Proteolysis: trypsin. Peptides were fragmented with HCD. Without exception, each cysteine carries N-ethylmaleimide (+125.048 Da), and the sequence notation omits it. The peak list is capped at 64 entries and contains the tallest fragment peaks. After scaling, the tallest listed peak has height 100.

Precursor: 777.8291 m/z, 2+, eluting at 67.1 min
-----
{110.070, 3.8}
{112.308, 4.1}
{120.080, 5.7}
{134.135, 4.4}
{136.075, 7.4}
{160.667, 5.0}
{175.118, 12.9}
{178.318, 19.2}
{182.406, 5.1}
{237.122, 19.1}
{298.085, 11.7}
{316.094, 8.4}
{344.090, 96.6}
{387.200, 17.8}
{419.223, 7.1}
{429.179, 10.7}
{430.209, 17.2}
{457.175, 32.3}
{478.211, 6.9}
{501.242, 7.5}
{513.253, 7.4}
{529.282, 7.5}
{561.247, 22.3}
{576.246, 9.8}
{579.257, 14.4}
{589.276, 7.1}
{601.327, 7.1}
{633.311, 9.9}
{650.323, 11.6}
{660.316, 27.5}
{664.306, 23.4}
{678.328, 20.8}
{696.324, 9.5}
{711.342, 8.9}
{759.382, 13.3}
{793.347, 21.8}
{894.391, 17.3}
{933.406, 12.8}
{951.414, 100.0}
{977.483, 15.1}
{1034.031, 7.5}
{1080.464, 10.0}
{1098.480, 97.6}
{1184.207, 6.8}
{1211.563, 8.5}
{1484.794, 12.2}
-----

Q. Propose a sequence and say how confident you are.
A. {"CDIFGTEYNPDR": "confident, 99%"}

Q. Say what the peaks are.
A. 120.080 = Imm-F | 136.075 = Imm-Y | 175.118 = y1 | 316.094 = a2 | 344.090 = b2 | 387.200 = y3 | 429.179 = a3 | 457.175 = b3 | 501.242 = y4 | 664.306 = y5 | 793.347 = y6 | 894.391 = y7 | 933.406 = y8-H2O | 951.414 = y8 | 1080.464 = y9-H2O | 1098.480 = y9 | 1211.563 = y10

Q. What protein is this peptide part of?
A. Small ribosomal subunit protein mS33 (FGENESH: predicted gene_7.183, A0A0K3CH63, Rhodotorula toruloides), residues 76 to 87.

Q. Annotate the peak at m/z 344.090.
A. m/z 344.090 is b2: the first 2 residues (CD), charge 1+.